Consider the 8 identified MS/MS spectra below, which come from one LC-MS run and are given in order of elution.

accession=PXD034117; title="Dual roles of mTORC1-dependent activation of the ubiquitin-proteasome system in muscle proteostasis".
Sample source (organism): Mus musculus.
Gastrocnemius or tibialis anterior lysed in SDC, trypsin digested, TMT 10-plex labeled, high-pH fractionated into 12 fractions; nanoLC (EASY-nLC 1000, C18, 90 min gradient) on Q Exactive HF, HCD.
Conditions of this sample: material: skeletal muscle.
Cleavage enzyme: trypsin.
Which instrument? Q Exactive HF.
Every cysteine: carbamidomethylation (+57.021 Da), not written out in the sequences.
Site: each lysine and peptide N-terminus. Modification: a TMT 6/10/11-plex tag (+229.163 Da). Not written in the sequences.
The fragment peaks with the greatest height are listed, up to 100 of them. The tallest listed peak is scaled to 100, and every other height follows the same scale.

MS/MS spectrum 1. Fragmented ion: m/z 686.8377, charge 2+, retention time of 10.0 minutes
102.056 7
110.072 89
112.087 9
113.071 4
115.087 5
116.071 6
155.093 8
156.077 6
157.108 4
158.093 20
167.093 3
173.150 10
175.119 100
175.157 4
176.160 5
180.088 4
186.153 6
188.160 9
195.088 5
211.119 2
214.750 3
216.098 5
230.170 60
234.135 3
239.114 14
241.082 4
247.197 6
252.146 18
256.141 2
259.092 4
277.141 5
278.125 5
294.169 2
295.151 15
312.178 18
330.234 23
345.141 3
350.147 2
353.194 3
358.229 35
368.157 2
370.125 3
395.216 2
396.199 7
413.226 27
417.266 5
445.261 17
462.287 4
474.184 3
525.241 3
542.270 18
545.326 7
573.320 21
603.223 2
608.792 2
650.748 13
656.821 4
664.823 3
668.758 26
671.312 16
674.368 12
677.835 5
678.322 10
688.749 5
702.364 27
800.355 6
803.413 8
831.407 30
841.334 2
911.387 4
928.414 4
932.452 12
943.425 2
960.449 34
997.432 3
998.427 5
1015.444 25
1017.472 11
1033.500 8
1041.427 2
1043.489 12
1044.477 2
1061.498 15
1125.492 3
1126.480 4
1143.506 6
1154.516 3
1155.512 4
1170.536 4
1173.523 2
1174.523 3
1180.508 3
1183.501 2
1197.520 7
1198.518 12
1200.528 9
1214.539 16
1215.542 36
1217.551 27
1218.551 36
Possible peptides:
1. QSQEEETHR [almost certain, 99%]
From protein: Titin (Ttn, A2ASS6) | Organism: Mus musculus
Fragment ions:
mz,ion
102.056,immonium E
110.072,immonium H
112.087,immonium R-17
157.108,y1-18
158.093,y1-17
175.119,y1
211.119,internal-TH-28
216.098,internal-SQ
230.170,tag ion
239.114,internal-TH
241.082,internal-EE-18
259.092,internal-EE
294.169,y2-18
295.151,y2-17
312.178,y2
330.234,a1
345.141,internal-SQE
350.147,internal-ETH-18
358.229,b1
368.157,internal-ETH
395.216,y3-18
396.199,y3-17
413.226,y3
417.266,a2
445.261,b2
474.184,internal-SQEE
525.241,y4-17
542.270,y4
545.326,a3
573.320,b3
671.312,y5
674.368,a4
677.835,precursor-18^2
678.322,precursor-17^2
702.364,b4
800.355,y6
803.413,a5
831.407,b5
911.387,y7-17
928.414,y7
932.452,a6
943.425,b6-17
960.449,b6
997.432,y8-18
998.427,y8-17
1015.444,y8
1033.500,a7
1043.489,b7-18
1044.477,b7-17
1061.498,b7

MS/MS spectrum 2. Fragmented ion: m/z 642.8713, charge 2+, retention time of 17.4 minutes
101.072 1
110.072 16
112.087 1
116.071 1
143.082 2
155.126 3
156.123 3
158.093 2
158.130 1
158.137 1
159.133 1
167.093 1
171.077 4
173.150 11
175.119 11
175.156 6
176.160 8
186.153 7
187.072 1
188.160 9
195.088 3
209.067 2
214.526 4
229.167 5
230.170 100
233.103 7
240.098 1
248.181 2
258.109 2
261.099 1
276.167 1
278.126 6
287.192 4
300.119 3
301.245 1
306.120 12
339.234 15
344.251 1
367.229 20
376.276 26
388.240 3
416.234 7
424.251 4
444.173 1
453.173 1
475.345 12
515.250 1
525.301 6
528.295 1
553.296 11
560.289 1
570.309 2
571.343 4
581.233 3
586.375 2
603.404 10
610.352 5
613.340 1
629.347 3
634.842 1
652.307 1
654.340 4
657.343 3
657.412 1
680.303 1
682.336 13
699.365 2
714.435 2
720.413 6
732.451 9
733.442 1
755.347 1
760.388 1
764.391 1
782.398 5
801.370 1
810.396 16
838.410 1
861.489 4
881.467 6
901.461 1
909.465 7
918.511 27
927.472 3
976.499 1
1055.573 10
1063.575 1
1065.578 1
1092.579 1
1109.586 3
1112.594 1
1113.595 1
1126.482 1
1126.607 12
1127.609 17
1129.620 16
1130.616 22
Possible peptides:
1. HGEEQVK [almost certain, 99%]
From protein: Phosphoglycerate mutase 2 (Pgam2, O70250) | Organism: Mus musculus
Fragment ions:
mz,ion
101.072,immonium Q
110.072,immonium H
230.170,tag ion
339.234,a1
367.229,b1
376.276,y1
424.251,b2
444.173,internal-GEEQ
475.345,y2
525.301,a3
553.296,b3
586.375,y3-17
603.404,y3
654.340,a4
682.336,b4
714.435,y4-18
732.451,y4
782.398,a5
810.396,b5
861.489,y5
881.467,a6
909.465,b6
918.511,y6

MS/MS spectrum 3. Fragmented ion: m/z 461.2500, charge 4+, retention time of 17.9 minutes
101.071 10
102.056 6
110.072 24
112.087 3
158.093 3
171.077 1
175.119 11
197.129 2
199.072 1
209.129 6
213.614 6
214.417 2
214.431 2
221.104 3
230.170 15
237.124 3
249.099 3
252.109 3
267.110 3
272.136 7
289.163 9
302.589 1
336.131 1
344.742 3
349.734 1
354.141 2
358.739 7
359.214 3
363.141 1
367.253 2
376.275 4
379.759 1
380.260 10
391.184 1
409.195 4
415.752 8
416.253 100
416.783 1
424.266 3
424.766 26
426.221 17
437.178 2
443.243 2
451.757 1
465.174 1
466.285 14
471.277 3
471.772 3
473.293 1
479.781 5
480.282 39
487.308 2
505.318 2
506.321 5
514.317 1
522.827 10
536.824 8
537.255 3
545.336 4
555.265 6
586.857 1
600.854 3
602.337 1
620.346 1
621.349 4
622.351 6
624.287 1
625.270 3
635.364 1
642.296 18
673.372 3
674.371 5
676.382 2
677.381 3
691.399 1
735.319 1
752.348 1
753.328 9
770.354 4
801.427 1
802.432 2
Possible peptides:
1. EKDQLQSEHNR [highly likely, 90%]
From protein: Beta-taxilin (Txlnb, Q8VBT1) | Organism: Mus musculus
Fragment ions:
mz,ion
101.071,immonium Q
102.056,immonium E
110.072,immonium H
112.087,immonium R-17
158.093,y1-17
175.119,y1
213.614,y3^2
230.170,tag ion
249.099,internal-EH-18
252.109,internal-HN
267.110,internal-EH
272.136,y2-17
289.163,y2
336.131,internal-SEH-18
349.734,b2-18^2
354.141,internal-SEH
358.739,b2^2
359.214,b1
409.195,y3-17
416.253,b3^2
426.221,y3
471.277,b4-18^2
471.772,b4-17^2
473.293,internal-KD
480.282,b4^2
536.824,b5^2
537.255,y4-18
555.265,y4
600.854,b6^2
624.287,y5-18
625.270,y5-17
635.364,b7-18^2
642.296,y5
752.348,y6-18
753.328,y6-17
770.354,y6

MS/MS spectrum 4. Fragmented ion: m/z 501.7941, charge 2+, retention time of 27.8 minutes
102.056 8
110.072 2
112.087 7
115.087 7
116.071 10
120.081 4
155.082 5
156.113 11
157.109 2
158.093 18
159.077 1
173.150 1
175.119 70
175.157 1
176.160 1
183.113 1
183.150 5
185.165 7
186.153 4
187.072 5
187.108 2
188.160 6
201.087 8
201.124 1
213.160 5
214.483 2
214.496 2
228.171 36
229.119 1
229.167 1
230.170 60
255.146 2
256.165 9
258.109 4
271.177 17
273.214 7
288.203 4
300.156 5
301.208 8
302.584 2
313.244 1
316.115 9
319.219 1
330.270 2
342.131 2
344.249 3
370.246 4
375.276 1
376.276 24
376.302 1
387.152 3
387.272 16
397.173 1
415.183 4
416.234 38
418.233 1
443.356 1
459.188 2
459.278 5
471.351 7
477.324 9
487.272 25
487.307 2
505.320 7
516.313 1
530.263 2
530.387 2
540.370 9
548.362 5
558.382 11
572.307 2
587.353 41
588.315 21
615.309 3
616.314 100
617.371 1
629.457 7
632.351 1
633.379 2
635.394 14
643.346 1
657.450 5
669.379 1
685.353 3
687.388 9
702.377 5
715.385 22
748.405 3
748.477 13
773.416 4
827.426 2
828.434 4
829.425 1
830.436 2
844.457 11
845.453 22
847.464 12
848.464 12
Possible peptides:
1. ADAEVLR [almost certain, 99%]
From protein: Annexin A5 (Anxa5, P48036) | Organism: Mus musculus
Fragment ions:
mz,ion
102.056,immonium E
112.087,immonium R-17
157.109,y1-18
158.093,y1-17
159.077,internal-DA-28
175.119,y1
185.165,internal-VL-28
187.072,internal-DA
201.087,internal-AE
201.124,internal-EV-28
213.160,internal-VL
229.119,internal-EV
230.170,tag ion
271.177,y2-17
273.214,a1
288.203,y2
300.156,internal-AEV
301.208,b1
316.115,internal-DAE
370.246,y3-17
387.272,y3
415.183,internal-DAEV
416.234,b2
459.278,a3
487.272,b3
516.313,y4
587.353,y5
616.314,b4
685.353,y6-17
687.388,a5
702.377,y6
715.385,b5

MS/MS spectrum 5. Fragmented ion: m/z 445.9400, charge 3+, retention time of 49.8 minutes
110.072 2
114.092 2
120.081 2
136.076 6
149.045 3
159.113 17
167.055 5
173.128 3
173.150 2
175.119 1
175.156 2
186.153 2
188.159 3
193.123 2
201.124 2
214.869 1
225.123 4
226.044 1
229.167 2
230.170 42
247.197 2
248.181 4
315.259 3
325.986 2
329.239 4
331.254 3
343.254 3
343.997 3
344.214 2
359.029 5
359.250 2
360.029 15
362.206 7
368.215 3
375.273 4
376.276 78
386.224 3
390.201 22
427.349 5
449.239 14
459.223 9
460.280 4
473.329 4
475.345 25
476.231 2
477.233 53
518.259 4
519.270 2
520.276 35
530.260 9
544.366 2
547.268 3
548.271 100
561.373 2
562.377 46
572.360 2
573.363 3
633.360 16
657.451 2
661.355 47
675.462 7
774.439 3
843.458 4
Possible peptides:
1. CSALLSVK [highly likely, 90%]
From protein: Titin (Ttn, A2ASS6) | Organism: Mus musculus
Fragment ions:
mz,ion
173.128,internal-LS-28
201.124,internal-LS
230.170,tag ion
359.250,y1-17
362.206,a1
376.276,y1
390.201,b1
449.239,a2
459.223,b2-18
475.345,y2
477.233,b2
520.276,a3
530.260,b3-18
544.366,y3-18
548.271,b3
562.377,y3
633.360,a4
657.451,y4-18
661.355,b4
675.462,y4
774.439,b5
843.458,b6-18

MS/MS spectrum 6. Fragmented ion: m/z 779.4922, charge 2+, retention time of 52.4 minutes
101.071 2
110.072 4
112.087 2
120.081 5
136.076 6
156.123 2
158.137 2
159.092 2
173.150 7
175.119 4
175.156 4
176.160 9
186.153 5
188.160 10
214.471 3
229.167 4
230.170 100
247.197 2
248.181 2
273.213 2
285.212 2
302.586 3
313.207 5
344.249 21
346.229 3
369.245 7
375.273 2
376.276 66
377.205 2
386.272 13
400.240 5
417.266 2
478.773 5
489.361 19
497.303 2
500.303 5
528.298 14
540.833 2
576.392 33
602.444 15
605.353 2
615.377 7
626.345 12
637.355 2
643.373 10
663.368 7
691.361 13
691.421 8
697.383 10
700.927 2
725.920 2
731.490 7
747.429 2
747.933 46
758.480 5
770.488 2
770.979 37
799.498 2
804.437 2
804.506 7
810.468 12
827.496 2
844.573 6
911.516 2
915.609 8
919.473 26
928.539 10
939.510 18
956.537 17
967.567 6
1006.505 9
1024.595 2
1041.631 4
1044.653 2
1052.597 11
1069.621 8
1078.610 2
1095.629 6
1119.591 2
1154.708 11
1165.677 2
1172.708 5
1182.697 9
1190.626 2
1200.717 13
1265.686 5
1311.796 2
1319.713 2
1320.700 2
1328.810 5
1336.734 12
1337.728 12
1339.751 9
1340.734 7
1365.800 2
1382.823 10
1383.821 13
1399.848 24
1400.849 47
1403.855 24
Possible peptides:
1. RQEALELIK [almost certain, 99%]
From protein: Complement C3 (C3, P01027) | Organism: Mus musculus
Fragment ions:
mz,ion
101.071,immonium Q
112.087,immonium R-17
230.170,tag ion
376.276,y1
386.272,b1
478.773,b6^2
489.361,y2
497.303,b2-17
602.444,y3
615.377,a3
626.345,b3-17
643.373,b3
697.383,b4-17
731.490,y4
770.488,precursor-18^2
770.979,precursor-17^2
799.498,a5
810.468,b5-17
827.496,b5
844.573,y5
915.609,y6
928.539,a6
939.510,b6-17
956.537,b6
1041.631,a7
1044.653,y7
1052.597,b7-17
1069.621,b7
1154.708,y8-18
1165.677,b8-17
1172.708,y8
1182.697,b8
Further peaks fit a co-eluting peptide: M[Oxidation]SQYLDSLK, charge 2, m/z 779.93; its peaks: y3 576.392, y4 691.421, y5 804.506, y6 967.567, y7 1095.629

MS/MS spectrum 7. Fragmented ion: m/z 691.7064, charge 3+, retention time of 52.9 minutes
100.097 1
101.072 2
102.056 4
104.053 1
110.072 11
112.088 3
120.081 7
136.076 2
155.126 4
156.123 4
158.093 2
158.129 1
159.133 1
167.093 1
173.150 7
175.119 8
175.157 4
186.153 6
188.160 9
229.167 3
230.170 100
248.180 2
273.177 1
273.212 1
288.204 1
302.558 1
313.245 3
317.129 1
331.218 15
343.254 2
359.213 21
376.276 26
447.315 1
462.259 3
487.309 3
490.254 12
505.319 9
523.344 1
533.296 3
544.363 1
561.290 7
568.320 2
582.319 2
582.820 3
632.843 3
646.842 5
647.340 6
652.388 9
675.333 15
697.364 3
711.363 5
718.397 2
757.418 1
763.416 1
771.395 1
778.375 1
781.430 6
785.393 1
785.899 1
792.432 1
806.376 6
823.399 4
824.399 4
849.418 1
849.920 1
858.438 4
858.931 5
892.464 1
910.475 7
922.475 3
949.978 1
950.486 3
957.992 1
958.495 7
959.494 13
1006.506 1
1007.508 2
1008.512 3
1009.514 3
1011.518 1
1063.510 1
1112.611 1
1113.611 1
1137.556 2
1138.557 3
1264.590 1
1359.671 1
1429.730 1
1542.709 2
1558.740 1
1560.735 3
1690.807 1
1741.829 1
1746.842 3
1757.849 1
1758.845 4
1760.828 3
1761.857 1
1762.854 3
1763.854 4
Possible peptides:
1. EMANMKEEFEK [almost certain, 99%]
From protein: Myosin-1 (Myh1, Q5SX40) | Organism: Mus musculus
Fragment ions:
mz,ion
102.056,immonium E
104.053,immonium M
120.081,immonium F
230.170,tag ion
317.129,internal-MAN
331.218,a1
359.213,b1
376.276,y1
462.259,a2
487.309,y2-18
490.254,b2
505.319,y2
533.296,a3
561.290,b3
582.319,b6^2
646.842,b7^2
647.340,a4
652.388,y3
675.333,b4
711.363,b8^2
763.416,y4-18
778.375,a5
781.430,y4
792.432,y9^2
806.376,b5
849.418,b10^2
849.920,b10^2 isotope
892.464,y5-18
910.475,y5

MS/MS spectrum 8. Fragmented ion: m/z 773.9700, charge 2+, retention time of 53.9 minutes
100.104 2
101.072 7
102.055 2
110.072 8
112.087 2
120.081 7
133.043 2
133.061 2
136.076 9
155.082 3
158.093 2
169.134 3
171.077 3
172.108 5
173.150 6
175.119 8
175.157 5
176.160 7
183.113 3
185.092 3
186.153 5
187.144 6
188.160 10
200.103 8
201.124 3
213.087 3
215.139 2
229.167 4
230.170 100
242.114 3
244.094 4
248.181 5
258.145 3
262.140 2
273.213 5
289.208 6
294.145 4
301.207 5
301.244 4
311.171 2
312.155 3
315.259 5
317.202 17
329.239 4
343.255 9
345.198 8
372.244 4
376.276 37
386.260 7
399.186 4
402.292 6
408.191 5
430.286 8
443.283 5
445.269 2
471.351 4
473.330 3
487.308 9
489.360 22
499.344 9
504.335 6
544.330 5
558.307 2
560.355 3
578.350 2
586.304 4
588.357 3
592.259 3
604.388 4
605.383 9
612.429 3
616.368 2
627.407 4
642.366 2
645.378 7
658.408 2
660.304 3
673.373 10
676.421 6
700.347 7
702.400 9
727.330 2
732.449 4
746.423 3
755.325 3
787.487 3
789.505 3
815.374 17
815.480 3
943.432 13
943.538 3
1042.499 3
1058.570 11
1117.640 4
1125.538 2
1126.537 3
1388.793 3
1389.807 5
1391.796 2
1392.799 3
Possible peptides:
1. SIGTGGIQDLK [almost certain, 99%]
From protein: Exocyst complex component 5 (Exoc5, Q3TPX4) | Organism: Mus musculus
Fragment ions:
mz,ion
101.072,immonium Q
230.170,tag ion
289.208,a1
317.202,b1
376.276,y1
402.292,a2
430.286,b2
471.351,y2-18
487.308,b3
489.360,y2
588.357,b4
604.388,y3
645.378,b5
702.400,b6
732.449,y4
787.487,a7
815.480,b7
943.538,b8
1058.570,b9
1117.640,y9